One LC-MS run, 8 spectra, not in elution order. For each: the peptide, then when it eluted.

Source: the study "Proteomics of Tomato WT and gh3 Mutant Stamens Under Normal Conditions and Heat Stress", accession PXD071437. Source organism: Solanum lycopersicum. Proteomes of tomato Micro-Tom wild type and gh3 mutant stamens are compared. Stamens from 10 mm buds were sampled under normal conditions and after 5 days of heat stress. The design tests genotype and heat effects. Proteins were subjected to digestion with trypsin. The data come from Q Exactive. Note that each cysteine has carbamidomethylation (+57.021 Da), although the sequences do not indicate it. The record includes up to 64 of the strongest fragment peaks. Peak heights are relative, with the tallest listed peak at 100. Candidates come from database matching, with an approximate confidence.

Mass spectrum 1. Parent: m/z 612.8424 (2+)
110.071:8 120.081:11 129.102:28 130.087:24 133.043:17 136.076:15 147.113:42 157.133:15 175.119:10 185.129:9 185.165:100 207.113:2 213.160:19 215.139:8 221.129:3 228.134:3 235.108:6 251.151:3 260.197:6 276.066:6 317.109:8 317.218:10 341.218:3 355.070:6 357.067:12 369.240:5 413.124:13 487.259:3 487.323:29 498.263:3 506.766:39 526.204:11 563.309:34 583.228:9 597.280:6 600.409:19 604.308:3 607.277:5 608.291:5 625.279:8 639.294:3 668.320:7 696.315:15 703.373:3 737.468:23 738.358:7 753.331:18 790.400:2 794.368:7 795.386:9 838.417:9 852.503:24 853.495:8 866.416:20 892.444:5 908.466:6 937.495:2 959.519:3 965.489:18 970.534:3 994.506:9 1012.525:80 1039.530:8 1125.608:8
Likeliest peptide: VICDHLGLGIK
Reliability: very strong, 99%
Identified fragments: 147.113 -> y1, 260.197 -> y2, 317.218 -> y3, 487.323 -> y5, 600.409 -> y6, 737.468 -> y7, 369.240 -> y7++, 852.503 -> y8, 1012.525 -> y9, 506.766 -> y9++, 1125.608 -> y10, 563.309 -> y10++, 213.160 -> b2, 625.279 -> b5, 738.358 -> b6, 795.386 -> b7, 908.466 -> b8, 965.489 -> b9, 129.102 -> y1-H2O, 130.087 -> y1-NH3, 994.506 -> y9-H2O, 185.165 -> a2, 597.280 -> a5, 937.495 -> a9, 228.134 -> int. GLG, 251.151 -> int. HL, 276.066 -> int. CD, 341.218 -> int. LGLG, 413.124 -> int. CDH, 526.204 -> int. ICDH, 110.071 -> Imm-H, 133.043 -> Imm-C(cam)
Elution time: 56.6 minutes

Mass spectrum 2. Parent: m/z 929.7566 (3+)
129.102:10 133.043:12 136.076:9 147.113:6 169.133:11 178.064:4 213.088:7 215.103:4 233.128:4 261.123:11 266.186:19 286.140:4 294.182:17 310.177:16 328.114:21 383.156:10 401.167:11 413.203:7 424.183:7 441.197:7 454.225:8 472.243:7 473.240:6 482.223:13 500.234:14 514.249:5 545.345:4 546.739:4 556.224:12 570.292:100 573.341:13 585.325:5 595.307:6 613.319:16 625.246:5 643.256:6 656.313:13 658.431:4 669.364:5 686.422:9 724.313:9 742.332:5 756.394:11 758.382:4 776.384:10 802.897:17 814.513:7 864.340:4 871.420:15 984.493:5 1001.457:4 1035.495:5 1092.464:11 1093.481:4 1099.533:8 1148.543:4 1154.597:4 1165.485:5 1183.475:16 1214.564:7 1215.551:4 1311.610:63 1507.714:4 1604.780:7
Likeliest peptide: EGVDVIYSCCPPVPDDIDSVPYYK
Reliability: very strong, 99%
Identified fragments: 147.113 -> y1, 310.177 -> y2, 473.240 -> y3, 570.292 -> y4, 669.364 -> y5, 756.394 -> y6, 871.420 -> y7, 1099.533 -> y9, 1214.564 -> y10, 1311.610 -> y11, 656.313 -> y11++, 1604.780 -> y14, 802.897 -> y14++, 286.140 -> b3, 401.167 -> b4, 500.234 -> b5, 613.319 -> b6, 776.384 -> b7, 1183.475 -> b10, 129.102 -> y1-H2O, 383.156 -> b4-H2O, 482.223 -> b5-H2O, 595.307 -> b6-H2O, 472.243 -> a5, 585.325 -> a6, 213.088 -> int. PD, 215.103 -> int. VD, 233.128 -> int. PY-CO, 261.123 -> int. PY, 294.182 -> int. PPV, 328.114 -> int. PDD, 441.197 -> int. PDDI, 556.224 -> int. PDDID, 643.256 -> int. PDDIDS, 133.043 -> Imm-C(cam), 136.076 -> Imm-Y
Elution time: 82.8 minutes

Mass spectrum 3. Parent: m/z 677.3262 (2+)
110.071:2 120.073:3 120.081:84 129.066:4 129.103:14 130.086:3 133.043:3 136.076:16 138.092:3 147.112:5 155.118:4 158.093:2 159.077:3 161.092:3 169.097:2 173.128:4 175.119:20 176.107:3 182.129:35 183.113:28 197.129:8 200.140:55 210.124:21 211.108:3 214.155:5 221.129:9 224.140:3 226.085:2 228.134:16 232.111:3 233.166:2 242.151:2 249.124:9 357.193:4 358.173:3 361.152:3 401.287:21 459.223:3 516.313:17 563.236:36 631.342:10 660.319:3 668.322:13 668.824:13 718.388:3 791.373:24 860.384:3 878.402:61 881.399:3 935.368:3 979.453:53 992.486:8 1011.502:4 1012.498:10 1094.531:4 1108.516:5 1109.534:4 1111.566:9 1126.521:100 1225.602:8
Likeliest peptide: QVFTSCDDLLR
Reliability: very strong, 99%
Identified fragments: 175.119 -> y1, 401.287 -> y3, 516.313 -> y4, 631.342 -> y5, 791.373 -> y6, 878.402 -> y7, 979.453 -> y8, 1126.521 -> y9, 228.134 -> b2, 158.093 -> y1-NH3, 1108.516 -> y9-H2O, 210.124 -> b2-H2O, 211.108 -> b2-NH3, 357.193 -> b3-H2O, 358.173 -> b3-NH3, 459.223 -> b4-NH3, 200.140 -> a2, 668.322 -> precursor-H2O++, 221.129 -> int. FT-CO, 249.124 -> int. FT, 120.081 -> Imm-F, 133.043 -> Imm-C(cam), 668.824 -> precursor-H2O++ isotope
Elution time: 62.9 minutes

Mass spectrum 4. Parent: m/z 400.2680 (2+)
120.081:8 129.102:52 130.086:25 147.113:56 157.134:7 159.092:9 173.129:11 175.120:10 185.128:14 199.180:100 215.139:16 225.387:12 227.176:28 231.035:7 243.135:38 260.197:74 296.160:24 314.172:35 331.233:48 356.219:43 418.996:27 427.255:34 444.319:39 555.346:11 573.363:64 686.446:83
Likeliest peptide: ILELALK
Reliability: very strong, 99%
Identified fragments: 147.113 -> y1, 260.197 -> y2, 331.233 -> y3, 444.319 -> y4, 573.363 -> y5, 686.446 -> y6, 227.176 -> b2, 356.219 -> b3, 129.102 -> y1-H2O, 130.086 -> y1-NH3, 555.346 -> y5-H2O, 199.180 -> a2, 157.134 -> int. LA-CO, 185.128 -> int. LA, 215.139 -> int. LE-CO, 243.135 -> int. LE, 296.160 -> int. ELA-H2O, 314.172 -> int. ELA, 427.255 -> int. LELA
Elution time: 66.1 minutes

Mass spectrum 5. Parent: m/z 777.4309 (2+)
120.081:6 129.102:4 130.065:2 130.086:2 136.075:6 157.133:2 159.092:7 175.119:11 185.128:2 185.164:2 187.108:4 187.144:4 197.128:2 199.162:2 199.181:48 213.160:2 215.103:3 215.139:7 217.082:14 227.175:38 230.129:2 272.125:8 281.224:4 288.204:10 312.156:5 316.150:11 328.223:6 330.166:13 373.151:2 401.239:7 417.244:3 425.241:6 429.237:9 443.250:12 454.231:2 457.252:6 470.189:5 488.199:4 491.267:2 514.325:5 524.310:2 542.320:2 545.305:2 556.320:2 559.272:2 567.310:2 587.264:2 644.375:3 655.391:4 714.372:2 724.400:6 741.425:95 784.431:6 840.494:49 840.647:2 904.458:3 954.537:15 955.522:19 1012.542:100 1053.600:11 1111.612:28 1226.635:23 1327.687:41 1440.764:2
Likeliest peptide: ILTDVGDVPVQELR
Reliability: very strong, 99%
Identified fragments: 175.119 -> y1, 288.204 -> y2, 417.244 -> y3, 545.305 -> y4, 644.375 -> y5, 741.425 -> y6, 840.494 -> y7, 955.522 -> y8, 1012.542 -> y9, 1111.612 -> y10, 1226.635 -> y11, 1327.687 -> y12, 1440.764 -> y13, 227.175 -> b2, 328.223 -> b3, 443.250 -> b4, 542.320 -> b5, 714.372 -> b7, 724.400 -> y6-NH3, 425.241 -> b4-H2O, 524.310 -> b5-H2O, 199.181 -> a2, 514.325 -> a5, 187.108 -> int. DV-CO, 187.144 -> int. LT-CO, 197.128 -> int. VP, 215.103 -> int. DV, 215.139 -> int. LT, 217.082 -> int. TD, 272.125 -> int. DVG, 312.156 -> int. DVP, 316.150 -> int. TDV, 330.166 -> int. LTD, 429.237 -> int. LTDV, 454.231 -> int. PVQE
Probable co-eluting peptide: ETTGIVGLEVVPNAR/2 at m/z 777.93, with 457.252 -> y4, 556.320 -> y5, 655.391 -> y6, 784.431 -> y7, 954.537 -> y9, 1053.600 -> y10
Elution time: 71.0 minutes

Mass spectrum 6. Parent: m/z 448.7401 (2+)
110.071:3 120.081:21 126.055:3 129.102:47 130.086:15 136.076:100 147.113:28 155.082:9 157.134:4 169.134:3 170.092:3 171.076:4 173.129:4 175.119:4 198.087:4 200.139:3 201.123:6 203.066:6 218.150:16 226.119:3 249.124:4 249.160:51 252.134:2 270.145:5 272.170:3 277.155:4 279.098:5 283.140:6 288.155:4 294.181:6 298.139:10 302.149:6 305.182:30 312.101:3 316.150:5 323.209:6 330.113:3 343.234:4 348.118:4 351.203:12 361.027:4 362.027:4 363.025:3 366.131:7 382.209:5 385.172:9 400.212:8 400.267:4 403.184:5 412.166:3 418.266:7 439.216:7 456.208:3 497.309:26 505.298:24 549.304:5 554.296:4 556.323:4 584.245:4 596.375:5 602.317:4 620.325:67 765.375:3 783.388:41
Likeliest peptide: LYDSLSAK
Reliability: very strong, 99%
Identified fragments: 147.113 -> y1, 218.150 -> y2, 305.182 -> y3, 418.266 -> y4, 505.298 -> y5, 620.325 -> y6, 783.388 -> y7, 277.155 -> b2, 129.102 -> y1-H2O, 130.086 -> y1-NH3, 200.139 -> y2-H2O, 201.123 -> y2-NH3, 288.155 -> y3-NH3, 602.317 -> y6-H2O, 302.149 -> y6-NH3++, 765.375 -> y7-H2O, 249.160 -> a2, 203.066 -> int. DS, 279.098 -> int. YD, 298.139 -> int. DSL-H2O, 316.150 -> int. DSL, 348.118 -> int. YDS-H2O, 366.131 -> int. YDS, 403.184 -> int. DSLS, 136.076 -> Imm-Y
Elution time: 38.3 minutes

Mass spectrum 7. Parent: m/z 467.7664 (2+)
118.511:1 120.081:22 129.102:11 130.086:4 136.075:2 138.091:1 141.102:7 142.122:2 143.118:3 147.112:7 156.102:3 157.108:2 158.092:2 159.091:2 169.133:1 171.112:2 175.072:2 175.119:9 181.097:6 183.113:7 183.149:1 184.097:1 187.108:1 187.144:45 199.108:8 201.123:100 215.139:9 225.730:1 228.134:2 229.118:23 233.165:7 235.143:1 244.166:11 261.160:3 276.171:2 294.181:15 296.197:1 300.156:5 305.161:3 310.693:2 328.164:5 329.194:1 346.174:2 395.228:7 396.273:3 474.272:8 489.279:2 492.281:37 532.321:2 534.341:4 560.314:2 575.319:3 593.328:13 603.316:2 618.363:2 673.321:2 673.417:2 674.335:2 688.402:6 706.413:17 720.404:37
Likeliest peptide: DLLTPTFK
Reliability: very strong, 99%
Identified fragments: 147.112 -> y1, 294.181 -> y2, 395.228 -> y3, 492.281 -> y4, 593.328 -> y5, 706.413 -> y6, 229.118 -> b2, 129.102 -> y1-H2O, 130.086 -> y1-NH3, 276.171 -> y2-H2O, 474.272 -> y4-H2O, 575.319 -> y5-H2O, 688.402 -> y6-H2O, 201.123 -> a2, 171.112 -> int. TP-CO, 181.097 -> int. TP-H2O, 187.144 -> int. LT-CO, 199.108 -> int. TP, 215.139 -> int. LT, 300.156 -> int. TPT, 328.164 -> int. PTF-H2O, 346.174 -> int. PTF, 120.081 -> Imm-F
Elution time: 65.7 minutes

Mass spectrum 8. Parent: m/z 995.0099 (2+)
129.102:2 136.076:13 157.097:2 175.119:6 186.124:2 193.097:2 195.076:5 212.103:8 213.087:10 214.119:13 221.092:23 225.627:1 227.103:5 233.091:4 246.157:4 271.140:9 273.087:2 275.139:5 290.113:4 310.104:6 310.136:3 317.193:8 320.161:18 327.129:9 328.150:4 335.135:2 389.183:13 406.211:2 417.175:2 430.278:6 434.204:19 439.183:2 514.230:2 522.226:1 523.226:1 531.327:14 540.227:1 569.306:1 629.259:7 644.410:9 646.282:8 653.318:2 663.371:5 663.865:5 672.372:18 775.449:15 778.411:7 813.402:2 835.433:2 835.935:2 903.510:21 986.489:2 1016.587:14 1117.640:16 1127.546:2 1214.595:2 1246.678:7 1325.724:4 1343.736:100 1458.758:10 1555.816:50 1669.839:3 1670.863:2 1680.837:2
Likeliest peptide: YGVNPDPETLQMITLAAR
Reliability: very strong, 99%
Identified fragments: 175.119 -> y1, 246.157 -> y2, 317.193 -> y3, 430.278 -> y4, 531.327 -> y5, 644.410 -> y6, 775.449 -> y7, 903.510 -> y8, 1016.587 -> y9, 1117.640 -> y10, 1246.678 -> y11, 1343.736 -> y12, 672.372 -> y12++, 1458.758 -> y13, 1555.816 -> y14, 778.411 -> y14++, 835.433 -> y15++, 221.092 -> b2, 320.161 -> b3, 434.204 -> b4, 646.282 -> b6, 1325.724 -> y12-H2O, 663.371 -> y12-H2O++, 417.175 -> b4-NH3, 514.230 -> b5-NH3, 629.259 -> b6-NH3, 193.097 -> a2, 406.211 -> a4, 986.489 -> precursor-NH3++, 129.102 -> int. GV-CO, 157.097 -> int. GV, 186.124 -> int. VN-CO, 212.103 -> int. NP, 213.087 -> int. PD, 214.119 -> int. VN, 227.103 -> int. PE, 271.140 -> int. GVN, 327.129 -> int. NPD, 328.150 -> int. PET, 439.183 -> int. PDPE, 540.227 -> int. PDPET, 653.318 -> int. PDPETL, 136.076 -> Imm-Y, 835.935 -> y15++ isotope
Elution time: 87.9 minutes